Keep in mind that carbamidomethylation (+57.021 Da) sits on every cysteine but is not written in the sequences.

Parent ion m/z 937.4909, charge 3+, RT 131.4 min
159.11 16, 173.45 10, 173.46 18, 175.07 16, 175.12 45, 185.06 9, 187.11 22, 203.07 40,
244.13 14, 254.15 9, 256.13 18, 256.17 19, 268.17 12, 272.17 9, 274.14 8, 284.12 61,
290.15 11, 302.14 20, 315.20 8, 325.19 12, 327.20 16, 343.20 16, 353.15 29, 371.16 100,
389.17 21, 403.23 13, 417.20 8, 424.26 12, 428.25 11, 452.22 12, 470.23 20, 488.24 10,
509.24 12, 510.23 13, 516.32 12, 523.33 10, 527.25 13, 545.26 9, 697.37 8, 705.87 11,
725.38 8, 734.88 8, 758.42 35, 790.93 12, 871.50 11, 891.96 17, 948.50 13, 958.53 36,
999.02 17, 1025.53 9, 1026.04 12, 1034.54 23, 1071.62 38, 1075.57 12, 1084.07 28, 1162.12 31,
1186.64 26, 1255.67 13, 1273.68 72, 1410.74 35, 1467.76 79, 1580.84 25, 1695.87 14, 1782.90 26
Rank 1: DSVSVGVVATLSDIGHSDLSINQLLDR, probability 0.99
Modifications: none
Elemental formula: C119H200N34O44
Calculated monoisotopic mass: 2809.4458 Da
Share of listed intensity explained: 85%
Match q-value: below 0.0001
Residues the ladder does not order: D1-S2, N22-Q23
Fragment ions: 159.11 -> int SV-28 | 175.07 -> a2 | 175.12 -> y1 | 185.06 -> b2-18 | 187.11 -> int SV | 203.07 -> b2 | 244.13 -> int SVG | 256.17 -> int VGV | 274.14 -> a3 | 284.12 -> b3-18 | 290.15 -> y2 | 302.14 -> b3 | 327.20 -> int GVVA | 343.20 -> int VSVG | 371.16 -> b4-18 | 389.17 -> b4 | 403.23 -> y3 | 417.20 -> int TLSD | 428.25 -> int LSIN | 470.23 -> b5-18 | 488.24 -> b5 | 516.32 -> y4 | 527.25 -> b6-18 | 545.26 -> b6 | 705.87 -> y12^2 | 725.38 -> b8-18 | 758.42 -> y6 | 790.93 -> y14^2 | 871.50 -> y7 | 891.96 -> y16^2 | 948.50 -> y17^2 | 958.53 -> y8 | 999.02 -> y18^2 | 1025.53 -> y19-18^2 | 1026.04 -> y19-17^2 | 1034.54 -> y19^2 | 1071.62 -> y9 | 1075.57 -> y20-17^2 | 1084.07 -> y20^2 | 1162.12 -> y22^2 | 1186.64 -> y10 | 1255.67 -> y11-18 | 1273.68 -> y11 | 1410.74 -> y12 | 1467.76 -> y13 | 1580.84 -> y14 | 1695.87 -> y15 | 1782.90 -> y16

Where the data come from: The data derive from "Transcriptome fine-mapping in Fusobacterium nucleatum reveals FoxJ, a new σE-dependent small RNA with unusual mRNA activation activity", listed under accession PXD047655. Species of origin: Fusobacterium nucleatum subsp. nucleatum ATCC 23726. Sample conditions: strain: ATCC 23726; material: cells; genome: NZ_CP028109.1. The digest was prepared with trypsin. The spectra come from Orbitrap Fusion, and fragmentation was by HCD.